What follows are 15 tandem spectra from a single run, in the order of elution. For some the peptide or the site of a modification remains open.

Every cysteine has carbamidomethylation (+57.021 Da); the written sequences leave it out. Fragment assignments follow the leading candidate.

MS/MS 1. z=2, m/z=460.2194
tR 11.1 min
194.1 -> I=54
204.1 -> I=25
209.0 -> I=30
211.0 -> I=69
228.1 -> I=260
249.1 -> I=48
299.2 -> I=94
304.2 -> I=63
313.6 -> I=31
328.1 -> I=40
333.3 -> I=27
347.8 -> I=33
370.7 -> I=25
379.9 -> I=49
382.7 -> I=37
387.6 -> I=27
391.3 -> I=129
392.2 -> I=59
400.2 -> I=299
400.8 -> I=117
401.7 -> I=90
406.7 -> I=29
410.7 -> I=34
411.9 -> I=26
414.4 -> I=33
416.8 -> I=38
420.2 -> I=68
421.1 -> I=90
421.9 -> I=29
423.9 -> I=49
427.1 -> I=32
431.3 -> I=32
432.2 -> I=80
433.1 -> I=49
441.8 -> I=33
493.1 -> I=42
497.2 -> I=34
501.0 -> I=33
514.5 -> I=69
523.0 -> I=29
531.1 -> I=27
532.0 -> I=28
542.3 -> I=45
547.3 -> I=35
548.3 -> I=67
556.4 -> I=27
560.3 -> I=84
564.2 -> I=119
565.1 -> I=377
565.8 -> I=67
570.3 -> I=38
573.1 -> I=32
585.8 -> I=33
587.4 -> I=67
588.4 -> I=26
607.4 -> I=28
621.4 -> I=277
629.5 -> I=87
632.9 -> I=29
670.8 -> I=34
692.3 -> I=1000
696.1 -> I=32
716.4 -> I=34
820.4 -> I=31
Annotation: y2 at 204.1, y3 at 333.3, y5 at 564.2, y6 at 621.4, y7 at 692.3, y8 at 820.4, b2 at 228.1, b3 at 299.2, b6 at 587.4, b7 at 716.4, b6-17 at 570.3, b6 isotope at 588.4
ID: VQAGACEGK
Conf.: high
Monoisotopic mass: 918.4229 Da
Cleavages seen: 6 of 8
Precursor neutral mass: 918.424 Da

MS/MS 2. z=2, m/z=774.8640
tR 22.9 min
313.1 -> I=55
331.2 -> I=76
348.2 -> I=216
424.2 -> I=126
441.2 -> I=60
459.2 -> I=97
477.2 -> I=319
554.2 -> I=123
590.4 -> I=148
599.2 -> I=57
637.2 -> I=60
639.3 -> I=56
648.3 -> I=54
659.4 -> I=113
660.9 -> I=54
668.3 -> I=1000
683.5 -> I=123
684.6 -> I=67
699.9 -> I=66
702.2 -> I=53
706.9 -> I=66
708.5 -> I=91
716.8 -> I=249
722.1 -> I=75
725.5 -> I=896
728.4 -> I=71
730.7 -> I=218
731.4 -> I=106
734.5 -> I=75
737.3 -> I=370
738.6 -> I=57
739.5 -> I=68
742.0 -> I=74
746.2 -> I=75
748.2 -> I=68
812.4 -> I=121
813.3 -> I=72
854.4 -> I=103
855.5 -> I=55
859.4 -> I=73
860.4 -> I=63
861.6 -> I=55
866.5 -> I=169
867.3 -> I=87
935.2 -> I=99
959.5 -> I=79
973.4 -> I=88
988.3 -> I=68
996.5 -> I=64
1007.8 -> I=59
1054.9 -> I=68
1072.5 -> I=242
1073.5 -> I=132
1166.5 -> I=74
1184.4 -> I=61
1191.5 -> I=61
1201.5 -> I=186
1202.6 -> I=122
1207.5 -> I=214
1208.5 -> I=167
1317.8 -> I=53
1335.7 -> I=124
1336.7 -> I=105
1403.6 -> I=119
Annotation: y3 at 348.2, y4 at 477.2, y5 at 590.4, y6 at 737.3, y7 at 866.5, y10 at 1207.5, y11 at 1335.7, y11^2+ at 668.3, y12^2+ at 725.5, b5 at 554.2, b7 at 812.4, b8 at 959.5, b9 at 1072.5, b10 at 1201.5, y3-17 at 331.2, y4-18 at 459.2, y11-18^2+ at 659.4, b7 isotope at 813.3, b9 isotope at 1073.5, b10 isotope at 1202.6, y10 isotope at 1208.5, y11 isotope at 1336.7
ID: VNKD(-h2o)DEEFIESNK
Conf.: low
Other candidates: VNKDD(-h2o)EEFIESNK, low
From protein: Ceruloplasmin (CP, P00450)
Precursor neutral mass: 1547.713 Da

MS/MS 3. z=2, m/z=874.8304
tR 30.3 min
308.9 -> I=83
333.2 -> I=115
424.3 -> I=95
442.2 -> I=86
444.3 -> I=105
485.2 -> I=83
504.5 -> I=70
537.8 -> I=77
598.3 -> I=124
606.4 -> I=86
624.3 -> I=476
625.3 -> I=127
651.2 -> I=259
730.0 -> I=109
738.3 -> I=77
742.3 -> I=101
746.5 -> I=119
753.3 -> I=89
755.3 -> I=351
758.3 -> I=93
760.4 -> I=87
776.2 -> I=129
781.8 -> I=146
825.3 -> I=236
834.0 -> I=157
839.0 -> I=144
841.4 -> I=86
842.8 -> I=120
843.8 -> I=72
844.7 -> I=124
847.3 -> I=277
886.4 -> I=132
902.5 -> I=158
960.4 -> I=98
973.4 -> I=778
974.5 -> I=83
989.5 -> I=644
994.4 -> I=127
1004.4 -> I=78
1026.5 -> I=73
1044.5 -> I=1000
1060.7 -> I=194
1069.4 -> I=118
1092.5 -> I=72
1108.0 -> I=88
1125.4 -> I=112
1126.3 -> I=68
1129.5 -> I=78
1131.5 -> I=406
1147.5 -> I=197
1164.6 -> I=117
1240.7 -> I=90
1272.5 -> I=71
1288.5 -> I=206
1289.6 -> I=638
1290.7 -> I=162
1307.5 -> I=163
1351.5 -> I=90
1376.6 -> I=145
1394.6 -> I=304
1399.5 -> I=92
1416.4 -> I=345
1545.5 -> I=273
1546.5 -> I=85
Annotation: none made
ID: unidentified
Precursor neutral mass: 1747.646 Da

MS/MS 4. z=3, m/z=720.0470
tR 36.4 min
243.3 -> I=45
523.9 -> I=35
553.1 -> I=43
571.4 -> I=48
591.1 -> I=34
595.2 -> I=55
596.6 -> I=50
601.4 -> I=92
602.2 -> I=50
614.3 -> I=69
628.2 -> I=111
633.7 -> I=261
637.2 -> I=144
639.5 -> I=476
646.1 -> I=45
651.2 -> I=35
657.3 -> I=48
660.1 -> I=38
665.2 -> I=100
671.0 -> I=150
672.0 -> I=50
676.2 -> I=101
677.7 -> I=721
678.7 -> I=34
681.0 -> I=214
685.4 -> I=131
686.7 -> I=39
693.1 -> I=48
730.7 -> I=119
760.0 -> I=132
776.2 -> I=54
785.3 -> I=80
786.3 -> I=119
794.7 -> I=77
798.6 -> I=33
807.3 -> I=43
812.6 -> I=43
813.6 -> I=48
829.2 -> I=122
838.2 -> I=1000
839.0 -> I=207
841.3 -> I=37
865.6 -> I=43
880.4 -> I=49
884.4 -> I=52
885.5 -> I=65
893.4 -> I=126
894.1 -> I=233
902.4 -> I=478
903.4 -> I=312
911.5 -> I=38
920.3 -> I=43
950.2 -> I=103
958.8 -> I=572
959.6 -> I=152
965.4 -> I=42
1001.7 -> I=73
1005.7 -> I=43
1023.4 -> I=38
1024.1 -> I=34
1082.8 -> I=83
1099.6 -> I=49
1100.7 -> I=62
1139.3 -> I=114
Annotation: y8 at 812.6, y9 at 911.5, y13^2+ at 681.0, y14^2+ at 730.7, y16^2+ at 838.2, y17^2+ at 902.4, y18^2+ at 958.8, y18^3+ at 639.5, b5 at 571.4, b7 at 798.6, y6-17 at 601.4, b12-18^2+ or b12-17^2+ at 665.2
ID: LEIQSQVD(-h2o)SQHVGHSVLTAK
Conf.: low
Other candidates: LEIQSQVDS(-h2o)QHVGHSVLTAK, very low; LEIQSQVDSQHVGHS(-h2o)VLTAK, very low
Precursor neutral mass: 2157.119 Da

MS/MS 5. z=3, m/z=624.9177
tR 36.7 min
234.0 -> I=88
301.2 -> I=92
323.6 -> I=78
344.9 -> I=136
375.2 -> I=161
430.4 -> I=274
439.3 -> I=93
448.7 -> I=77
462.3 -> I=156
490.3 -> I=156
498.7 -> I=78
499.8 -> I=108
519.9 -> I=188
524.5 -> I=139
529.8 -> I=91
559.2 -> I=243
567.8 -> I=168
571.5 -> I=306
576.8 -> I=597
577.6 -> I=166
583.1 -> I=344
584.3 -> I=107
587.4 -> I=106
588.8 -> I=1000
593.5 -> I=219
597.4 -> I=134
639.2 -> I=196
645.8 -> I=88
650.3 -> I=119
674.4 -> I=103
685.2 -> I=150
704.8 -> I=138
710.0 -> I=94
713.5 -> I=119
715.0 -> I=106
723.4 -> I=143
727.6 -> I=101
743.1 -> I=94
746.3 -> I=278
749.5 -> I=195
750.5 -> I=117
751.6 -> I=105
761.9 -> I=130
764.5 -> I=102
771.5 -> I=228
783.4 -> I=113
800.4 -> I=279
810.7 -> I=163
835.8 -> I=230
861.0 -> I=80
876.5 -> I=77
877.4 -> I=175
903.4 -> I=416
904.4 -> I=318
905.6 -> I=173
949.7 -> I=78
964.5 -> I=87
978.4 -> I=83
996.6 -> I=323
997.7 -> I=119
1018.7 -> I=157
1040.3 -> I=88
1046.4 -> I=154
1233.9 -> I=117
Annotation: y4 at 375.2, y7 at 749.5, y9 at 996.6, y9^2+ at 498.7, b7 at 746.3, b8 at 877.4, b8^2+ at 439.3, b9 at 964.5, y3-17 at 301.2, b6-18 at 597.4, a6 at 587.4, b4 or b8-18^2+ at 430.4, y7 isotope at 750.5, y9 isotope at 997.7
ID: QGEN(deam)GQMMSCTCLGNGK
Conf.: low
Other candidates: Q(deam)GENGQMMSCTCLGNGK, very low
Precursor neutral mass: 1871.731 Da

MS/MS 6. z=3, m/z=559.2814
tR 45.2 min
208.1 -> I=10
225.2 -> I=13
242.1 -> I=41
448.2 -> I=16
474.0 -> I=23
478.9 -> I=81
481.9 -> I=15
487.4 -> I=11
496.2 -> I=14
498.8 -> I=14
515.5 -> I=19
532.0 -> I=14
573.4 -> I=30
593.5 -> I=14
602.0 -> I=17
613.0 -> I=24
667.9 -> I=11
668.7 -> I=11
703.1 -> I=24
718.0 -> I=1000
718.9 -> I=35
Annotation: none made
ID: unidentified
Precursor neutral mass: 1674.822 Da

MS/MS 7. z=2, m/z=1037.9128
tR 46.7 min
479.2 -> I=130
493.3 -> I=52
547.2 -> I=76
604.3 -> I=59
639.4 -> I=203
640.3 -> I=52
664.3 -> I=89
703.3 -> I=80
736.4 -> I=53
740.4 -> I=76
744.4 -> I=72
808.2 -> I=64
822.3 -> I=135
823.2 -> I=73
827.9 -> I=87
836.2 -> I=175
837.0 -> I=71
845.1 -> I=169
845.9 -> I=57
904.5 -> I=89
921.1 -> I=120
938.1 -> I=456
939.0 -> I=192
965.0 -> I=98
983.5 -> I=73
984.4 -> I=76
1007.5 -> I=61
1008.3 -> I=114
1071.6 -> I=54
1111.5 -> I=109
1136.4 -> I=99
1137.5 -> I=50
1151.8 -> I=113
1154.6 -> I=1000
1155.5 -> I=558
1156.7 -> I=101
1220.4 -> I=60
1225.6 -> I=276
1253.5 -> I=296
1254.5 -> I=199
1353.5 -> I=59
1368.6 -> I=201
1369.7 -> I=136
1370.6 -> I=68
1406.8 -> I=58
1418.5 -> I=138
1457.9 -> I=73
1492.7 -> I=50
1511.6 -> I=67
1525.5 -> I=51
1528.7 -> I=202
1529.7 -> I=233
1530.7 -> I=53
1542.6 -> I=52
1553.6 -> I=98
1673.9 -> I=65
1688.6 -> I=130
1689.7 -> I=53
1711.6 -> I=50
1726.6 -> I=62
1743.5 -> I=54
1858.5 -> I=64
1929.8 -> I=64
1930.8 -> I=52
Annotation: y4 at 479.2, y5 at 639.4, y6 at 740.4, y10 at 1154.6, y11 at 1253.5, y12 at 1368.6, y13 at 1528.7, y14 at 1688.6, y14^2+ at 845.1, y16^2+ at 938.1, b5 at 547.2, b7 at 822.3, b8 at 921.1, b15 at 1743.5, y9-18 at 1007.5, y9-17 at 1008.3, y10-18 at 1136.4, y13-17 at 1511.6, b13-18 at 1418.5, b15-17 at 1726.6, y5 isotope at 640.3, y10 isotope at 1155.5, y11 isotope at 1254.5, y12 isotope at 1369.7, y13 isotope at 1529.7, y14 isotope at 1689.7
ID: SLGECCDVEDST(-h2o)TCFNAK
Conf.: very low
Other candidates: SLGECCDVEDSTT(-h2o)CFNAK, very low; SLGECCDVED(-h2o)STTCFNAK, very low; SLGECCDVEDS(-h2o)TTCFNAK, very low
From protein: Vitamin D-binding protein (GC, P02774)
Precursor neutral mass: 2073.811 Da

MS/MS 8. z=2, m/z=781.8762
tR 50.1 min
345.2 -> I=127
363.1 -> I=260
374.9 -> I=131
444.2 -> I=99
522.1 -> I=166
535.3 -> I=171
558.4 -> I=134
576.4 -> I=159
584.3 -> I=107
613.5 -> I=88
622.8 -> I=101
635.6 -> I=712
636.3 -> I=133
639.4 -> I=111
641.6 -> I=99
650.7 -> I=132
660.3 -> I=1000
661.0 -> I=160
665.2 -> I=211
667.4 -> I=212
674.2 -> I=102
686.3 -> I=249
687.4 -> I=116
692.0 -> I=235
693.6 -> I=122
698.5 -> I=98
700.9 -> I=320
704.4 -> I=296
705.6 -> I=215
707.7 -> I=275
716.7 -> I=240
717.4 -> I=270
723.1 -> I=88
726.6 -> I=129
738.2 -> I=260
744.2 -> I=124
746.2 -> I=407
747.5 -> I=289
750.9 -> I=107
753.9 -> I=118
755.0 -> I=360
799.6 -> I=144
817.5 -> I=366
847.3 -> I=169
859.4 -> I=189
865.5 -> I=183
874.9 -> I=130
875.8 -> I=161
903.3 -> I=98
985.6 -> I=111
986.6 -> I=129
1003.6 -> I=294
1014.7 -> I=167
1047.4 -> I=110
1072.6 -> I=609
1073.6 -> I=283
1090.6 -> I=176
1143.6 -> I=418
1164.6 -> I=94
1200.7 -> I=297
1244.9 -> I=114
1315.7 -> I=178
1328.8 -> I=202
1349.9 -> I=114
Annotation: none made
ID: unknown
Precursor neutral mass: 1561.738 Da

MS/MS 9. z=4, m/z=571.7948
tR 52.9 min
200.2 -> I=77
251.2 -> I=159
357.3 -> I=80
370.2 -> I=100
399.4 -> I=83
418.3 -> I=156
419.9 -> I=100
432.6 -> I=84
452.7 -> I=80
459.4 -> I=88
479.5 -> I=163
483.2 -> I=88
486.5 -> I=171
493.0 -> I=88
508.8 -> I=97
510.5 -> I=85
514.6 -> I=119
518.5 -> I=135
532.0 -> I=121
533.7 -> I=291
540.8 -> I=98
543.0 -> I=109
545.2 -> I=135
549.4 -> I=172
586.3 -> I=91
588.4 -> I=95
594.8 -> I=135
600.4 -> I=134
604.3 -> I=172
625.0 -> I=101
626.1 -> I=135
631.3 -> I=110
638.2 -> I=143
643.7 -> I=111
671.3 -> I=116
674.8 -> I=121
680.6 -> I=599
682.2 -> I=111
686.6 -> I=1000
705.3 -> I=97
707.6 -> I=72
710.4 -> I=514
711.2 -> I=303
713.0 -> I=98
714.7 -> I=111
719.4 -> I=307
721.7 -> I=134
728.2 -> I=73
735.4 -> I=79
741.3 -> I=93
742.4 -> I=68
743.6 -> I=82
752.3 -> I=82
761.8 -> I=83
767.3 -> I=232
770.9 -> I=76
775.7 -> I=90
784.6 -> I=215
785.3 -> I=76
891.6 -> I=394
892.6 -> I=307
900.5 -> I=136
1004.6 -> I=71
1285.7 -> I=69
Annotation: y4 at 418.3, y6 at 604.3, y7 at 741.3, y13^2+ at 682.2, y15^2+ at 767.3, y19^3+ at 686.6, b3 at 357.3, b4 at 486.5, b6 at 752.3, b9^2+ at 518.5, y19-18^3+ at 680.6, b6-17 at 735.4, b12-17 at 1285.7, a2 at 200.2, y20^3+ or y14^2+ at 710.4
ID: (fo)-KAEEEHLGILGPQLHADVGDK
Conf.: low
Other candidates: K(fo)AEEEHLGILGPQLHADVGDK, very low
Precursor neutral mass: 2283.150 Da

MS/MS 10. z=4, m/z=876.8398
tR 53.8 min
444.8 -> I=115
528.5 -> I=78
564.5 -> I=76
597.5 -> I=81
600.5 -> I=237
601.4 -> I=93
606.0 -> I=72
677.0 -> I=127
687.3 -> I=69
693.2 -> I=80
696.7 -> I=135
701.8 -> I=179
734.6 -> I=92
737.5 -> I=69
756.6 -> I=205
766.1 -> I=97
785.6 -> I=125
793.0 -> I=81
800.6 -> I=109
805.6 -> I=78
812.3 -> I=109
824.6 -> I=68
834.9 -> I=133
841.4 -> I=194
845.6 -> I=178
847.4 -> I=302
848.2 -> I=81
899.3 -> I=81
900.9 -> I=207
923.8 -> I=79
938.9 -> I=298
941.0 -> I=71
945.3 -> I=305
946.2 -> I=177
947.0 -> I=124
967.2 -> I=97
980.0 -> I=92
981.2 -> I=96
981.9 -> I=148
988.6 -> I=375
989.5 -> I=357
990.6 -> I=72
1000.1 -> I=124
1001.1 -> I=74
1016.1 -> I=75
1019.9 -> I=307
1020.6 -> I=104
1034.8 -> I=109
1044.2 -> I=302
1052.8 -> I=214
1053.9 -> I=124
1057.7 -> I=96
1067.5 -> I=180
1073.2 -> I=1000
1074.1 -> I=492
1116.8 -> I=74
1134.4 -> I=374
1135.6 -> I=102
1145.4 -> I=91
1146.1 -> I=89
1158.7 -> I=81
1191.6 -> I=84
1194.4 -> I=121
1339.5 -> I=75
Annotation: y5 at 600.5, y7^2+ at 444.8, y11^2+ at 677.0, y12^2+ at 734.6, y15^2+ at 945.3, y16^2+ at 988.6, y17^2+ at 1052.8, y18^2+ at 1134.4, y18^3+ at 756.6, y21^2+ at 1339.5, y23^3+ at 981.2, y25^3+ at 1073.2, b17^2+ at 1158.7, a5 at 687.3, y5 isotope at 601.4
ID: CQCDELCSYYQSCCTDYTAECKPQVTR with a sodium ion in place of a proton (+21.982 Da) (unlocalised)
Conf.: low
Precursor neutral mass: 3503.330 Da

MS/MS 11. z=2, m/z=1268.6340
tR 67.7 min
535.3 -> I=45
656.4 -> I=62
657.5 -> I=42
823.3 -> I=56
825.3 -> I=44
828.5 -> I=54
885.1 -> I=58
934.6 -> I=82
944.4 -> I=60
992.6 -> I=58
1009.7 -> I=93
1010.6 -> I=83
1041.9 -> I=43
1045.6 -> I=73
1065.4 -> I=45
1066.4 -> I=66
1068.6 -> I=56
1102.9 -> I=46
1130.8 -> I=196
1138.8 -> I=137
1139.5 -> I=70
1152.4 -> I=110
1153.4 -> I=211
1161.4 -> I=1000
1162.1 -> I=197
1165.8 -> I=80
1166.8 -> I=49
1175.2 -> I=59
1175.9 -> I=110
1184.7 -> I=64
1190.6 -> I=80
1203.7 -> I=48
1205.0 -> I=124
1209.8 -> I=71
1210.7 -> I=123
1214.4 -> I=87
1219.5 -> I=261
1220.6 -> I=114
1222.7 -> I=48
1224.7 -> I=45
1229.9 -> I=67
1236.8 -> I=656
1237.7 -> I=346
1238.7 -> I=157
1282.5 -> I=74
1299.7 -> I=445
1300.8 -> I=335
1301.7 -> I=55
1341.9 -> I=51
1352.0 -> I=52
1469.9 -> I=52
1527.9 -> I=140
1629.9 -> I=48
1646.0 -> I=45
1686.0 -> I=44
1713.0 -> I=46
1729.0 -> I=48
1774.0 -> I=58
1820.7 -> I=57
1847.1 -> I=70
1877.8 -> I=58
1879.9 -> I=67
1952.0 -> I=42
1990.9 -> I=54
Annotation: y9 at 1009.7, y12 at 1236.8, y18 at 1879.9, y22^2+ at 1161.4, b6 at 656.4, b11 at 1184.7, b12 at 1299.7, b14 at 1469.9, b16 at 1713.0, y9-17 at 992.6, y22-18^2+ at 1152.4, b12-17 at 1282.5, y12 isotope at 1237.7, b12 isotope at 1300.8
ID: VDRDVAPGTLCDVAGWGIVNHAGR selected as M+1
Conf.: fairly high
Monoisotopic mass: 2534.2448 Da
Cleavages seen: 7 of 23
From protein: Complement factor D (CFD, P00746)
Precursor neutral mass: 2535.253 Da (M+1 peak)

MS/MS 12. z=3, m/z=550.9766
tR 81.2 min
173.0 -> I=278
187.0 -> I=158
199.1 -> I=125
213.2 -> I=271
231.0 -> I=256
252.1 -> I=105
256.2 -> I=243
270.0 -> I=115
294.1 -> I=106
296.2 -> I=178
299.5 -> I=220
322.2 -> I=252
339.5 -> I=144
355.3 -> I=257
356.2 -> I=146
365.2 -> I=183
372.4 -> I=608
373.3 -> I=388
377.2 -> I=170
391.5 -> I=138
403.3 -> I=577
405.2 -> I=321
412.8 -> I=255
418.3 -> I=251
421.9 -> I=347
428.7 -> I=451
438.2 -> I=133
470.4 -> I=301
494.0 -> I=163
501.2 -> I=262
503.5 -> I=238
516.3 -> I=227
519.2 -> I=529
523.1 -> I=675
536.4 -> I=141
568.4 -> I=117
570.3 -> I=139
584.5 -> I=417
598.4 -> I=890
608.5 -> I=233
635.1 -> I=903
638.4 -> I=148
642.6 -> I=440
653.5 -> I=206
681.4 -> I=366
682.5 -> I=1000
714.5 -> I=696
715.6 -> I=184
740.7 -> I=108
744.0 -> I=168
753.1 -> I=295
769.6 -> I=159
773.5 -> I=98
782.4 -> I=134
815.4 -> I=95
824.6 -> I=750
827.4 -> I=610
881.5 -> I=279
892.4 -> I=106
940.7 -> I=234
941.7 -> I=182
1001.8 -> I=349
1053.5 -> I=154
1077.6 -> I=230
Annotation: y4 at 501.2, y5 at 598.4, y7 at 824.6, y7^2+ at 412.8, y9^2+ at 519.2, y10^2+ at 584.5, y11^2+ at 635.1, y13^3+ at 494.0, b2 at 173.0, b3 at 270.0, b7 at 714.5, b8 at 827.4, b9 at 940.7, b10 at 1053.5, b14^2+ at 753.1, b3-18 at 252.1, b4-18 at 365.2, b8-18^2+ at 405.2, b14-18^2+ at 744.0, y3-18 or a4 at 355.3, b7 isotope at 715.6
ID: GDD(-h2o)ITMVLILPKPEK
Conf.: low
Other candidates: GD(-h2o)DITMVLILPKPEK, very low
Precursor neutral mass: 1649.908 Da

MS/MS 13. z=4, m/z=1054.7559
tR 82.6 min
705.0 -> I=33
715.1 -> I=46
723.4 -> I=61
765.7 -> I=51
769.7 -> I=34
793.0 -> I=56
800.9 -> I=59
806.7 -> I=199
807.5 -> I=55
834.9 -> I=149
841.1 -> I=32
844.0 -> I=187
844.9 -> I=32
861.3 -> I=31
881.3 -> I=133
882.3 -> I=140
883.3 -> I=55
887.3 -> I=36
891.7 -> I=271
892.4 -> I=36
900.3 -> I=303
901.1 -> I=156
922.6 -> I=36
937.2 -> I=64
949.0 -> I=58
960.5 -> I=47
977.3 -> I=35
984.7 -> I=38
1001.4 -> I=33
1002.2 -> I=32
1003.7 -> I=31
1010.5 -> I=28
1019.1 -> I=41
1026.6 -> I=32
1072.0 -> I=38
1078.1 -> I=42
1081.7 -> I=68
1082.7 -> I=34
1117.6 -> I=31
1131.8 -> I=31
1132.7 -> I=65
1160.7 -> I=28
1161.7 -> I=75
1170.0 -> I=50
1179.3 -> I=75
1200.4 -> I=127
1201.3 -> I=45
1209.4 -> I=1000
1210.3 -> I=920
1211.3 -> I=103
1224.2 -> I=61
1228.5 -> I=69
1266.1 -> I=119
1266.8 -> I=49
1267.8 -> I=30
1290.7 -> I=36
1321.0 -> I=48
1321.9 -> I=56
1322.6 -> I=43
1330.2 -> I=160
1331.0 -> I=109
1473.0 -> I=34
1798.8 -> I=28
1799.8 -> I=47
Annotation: y19^2+ at 1081.7, y21^2+ at 1160.7, y22^2+ at 1209.4, y22^3+ at 806.7, y23^2+ at 1266.1, b14^2+ at 723.4, b16^2+ at 844.0, b17 at 1799.8, b17^2+ at 900.3, b18^2+ at 949.0, b16-18^2+ at 834.9, b17-18^2+ at 891.7, y15^2+ or y24-17^3+ at 881.3, y22-18^2+ or y22-17^2+ at 1200.4
ID: TPFVTHPGYDTGN(deam)GIQLPGTSGQQPSVGQQMIFEEHGFR
Conf.: medium
Other candidates: TPFVTHPGYDTGNGIQ(deam)LPGTSGQQPSVGQQMIFEEHGFR, very low
Precursor neutral mass: 4214.994 Da

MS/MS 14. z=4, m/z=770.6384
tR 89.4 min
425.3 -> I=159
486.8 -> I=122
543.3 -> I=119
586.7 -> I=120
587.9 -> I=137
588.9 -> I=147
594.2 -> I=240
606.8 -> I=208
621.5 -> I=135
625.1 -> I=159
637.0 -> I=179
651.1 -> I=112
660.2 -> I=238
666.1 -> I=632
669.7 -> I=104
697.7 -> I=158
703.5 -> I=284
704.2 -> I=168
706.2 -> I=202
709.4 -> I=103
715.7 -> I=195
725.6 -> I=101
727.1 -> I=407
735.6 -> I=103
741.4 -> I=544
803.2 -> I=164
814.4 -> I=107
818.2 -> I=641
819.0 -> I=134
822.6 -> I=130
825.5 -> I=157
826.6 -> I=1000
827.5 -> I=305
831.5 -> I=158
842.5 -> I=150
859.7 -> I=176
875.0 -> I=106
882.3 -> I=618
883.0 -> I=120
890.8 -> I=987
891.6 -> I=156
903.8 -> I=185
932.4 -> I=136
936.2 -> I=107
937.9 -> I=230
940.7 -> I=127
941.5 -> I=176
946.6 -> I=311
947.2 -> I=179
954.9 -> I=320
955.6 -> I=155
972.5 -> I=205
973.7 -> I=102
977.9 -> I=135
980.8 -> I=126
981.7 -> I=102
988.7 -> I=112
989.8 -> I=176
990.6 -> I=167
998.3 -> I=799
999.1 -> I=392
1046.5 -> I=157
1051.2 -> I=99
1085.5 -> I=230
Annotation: none made
ID: no reliable match
Precursor neutral mass: 3078.524 Da

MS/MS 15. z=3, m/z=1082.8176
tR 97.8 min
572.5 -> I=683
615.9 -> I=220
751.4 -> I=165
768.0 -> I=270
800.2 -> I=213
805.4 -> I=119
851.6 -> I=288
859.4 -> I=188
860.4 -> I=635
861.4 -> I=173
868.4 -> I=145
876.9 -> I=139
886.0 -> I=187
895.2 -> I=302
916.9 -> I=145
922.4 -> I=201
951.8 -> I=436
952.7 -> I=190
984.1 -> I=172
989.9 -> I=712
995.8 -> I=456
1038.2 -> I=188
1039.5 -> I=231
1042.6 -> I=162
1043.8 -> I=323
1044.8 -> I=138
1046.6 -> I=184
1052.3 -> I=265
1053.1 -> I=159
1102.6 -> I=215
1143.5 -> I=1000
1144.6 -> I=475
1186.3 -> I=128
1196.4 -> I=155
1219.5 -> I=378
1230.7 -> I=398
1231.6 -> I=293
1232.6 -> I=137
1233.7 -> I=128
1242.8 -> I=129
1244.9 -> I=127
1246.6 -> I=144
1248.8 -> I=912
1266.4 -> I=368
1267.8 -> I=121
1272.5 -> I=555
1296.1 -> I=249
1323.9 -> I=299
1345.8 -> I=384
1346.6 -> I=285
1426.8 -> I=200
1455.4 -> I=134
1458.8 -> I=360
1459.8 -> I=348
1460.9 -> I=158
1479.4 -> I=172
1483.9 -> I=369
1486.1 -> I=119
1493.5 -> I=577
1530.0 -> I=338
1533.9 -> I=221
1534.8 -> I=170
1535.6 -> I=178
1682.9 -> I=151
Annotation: y8 at 860.4, y10 at 1046.6, y11 at 1143.5, y11^2+ at 572.5, y12 at 1230.7, y12^2+ at 615.9, y16^2+ at 859.4, y17^2+ at 895.2, y18^2+ at 951.8, b11 at 1345.8, b12 at 1458.8, b13 at 1530.0, y15-18^2+ at 800.2, b18-18^2+ at 1043.8, y8 isotope at 861.4, y11 isotope at 1144.6, y12 isotope at 1231.6, b11 isotope at 1346.6, b12 isotope at 1459.8
ID: VYPGEQYTYMLLATEEQSPGEGD(-h2o)GNCVTR
Conf.: very low
Other candidates: VYPGEQYTYMLLATEEQSPGEGDGNCVT(-h2o)R, very low
Precursor neutral mass: 3245.431 Da

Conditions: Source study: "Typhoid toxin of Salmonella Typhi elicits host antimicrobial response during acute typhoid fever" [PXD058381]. The sample derives from Homo sapiens. Plasma immunodepleted of 14 abundant proteins (MARS-14), acetone precipitated, S-Trap trypsin digestion; nanoLC (125 min gradient, C18) on Orbitrap Elite, label-free quantification with MaxQuant. Experimental condition: material: blood plasma, immunodepleted of 14 abundant proteins. enzyme=trypsin. The mass spectrometer used was LTQ Orbitrap Elite, with CID as the fragmentation method. Fragment masses are of low resolution, good to about 0.5 m/z.